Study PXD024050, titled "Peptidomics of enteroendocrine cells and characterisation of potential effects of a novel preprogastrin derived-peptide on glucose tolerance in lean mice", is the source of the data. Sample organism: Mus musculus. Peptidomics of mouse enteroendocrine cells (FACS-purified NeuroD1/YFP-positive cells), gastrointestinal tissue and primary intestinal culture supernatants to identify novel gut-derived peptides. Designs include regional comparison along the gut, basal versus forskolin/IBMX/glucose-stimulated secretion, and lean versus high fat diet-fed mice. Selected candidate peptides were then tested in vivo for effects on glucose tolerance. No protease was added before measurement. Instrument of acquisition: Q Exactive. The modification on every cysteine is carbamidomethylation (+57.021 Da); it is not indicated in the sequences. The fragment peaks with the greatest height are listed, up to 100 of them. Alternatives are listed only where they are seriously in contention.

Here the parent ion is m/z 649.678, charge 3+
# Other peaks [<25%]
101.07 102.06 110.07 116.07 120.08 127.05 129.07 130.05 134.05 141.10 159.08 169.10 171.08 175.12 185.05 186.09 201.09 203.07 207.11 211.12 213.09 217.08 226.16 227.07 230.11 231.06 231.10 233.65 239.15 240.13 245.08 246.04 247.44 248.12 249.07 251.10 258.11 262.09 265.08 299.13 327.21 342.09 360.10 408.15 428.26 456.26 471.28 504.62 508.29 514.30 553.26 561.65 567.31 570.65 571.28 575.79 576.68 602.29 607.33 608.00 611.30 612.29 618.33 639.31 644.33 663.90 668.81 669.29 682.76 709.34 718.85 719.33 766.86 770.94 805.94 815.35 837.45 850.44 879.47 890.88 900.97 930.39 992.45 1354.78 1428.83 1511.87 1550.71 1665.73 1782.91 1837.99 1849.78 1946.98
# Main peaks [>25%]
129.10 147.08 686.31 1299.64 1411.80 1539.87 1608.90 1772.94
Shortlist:
1. ARVTKVLGRTGSQGQCTQ, 0.90
Theoretical neutral mass: 1946.0116 Da
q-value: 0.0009
Protein: Small ribosomal subunit protein eS28 (Rps28, P62858)
Protein positions: 12-29
Organism: Mus musculus
Stretches of unproven order: A1-V3, K5-Q13
Fragment annotation: y1 at 147.08, y2 at 248.12, y3 at 408.15, b3 at 327.21, b4 at 428.26, b13 at 1354.78, b14 at 1411.80, b15 at 1539.87, b17++ at 900.97, y1-H2O at 129.07, y1-NH3 at 130.05, y2-H2O at 230.11, y2-NH3 at 231.10, b2-NH3 at 211.12, b17-H2O at 1782.91, a15 at 1511.87, imm. Q at 101.07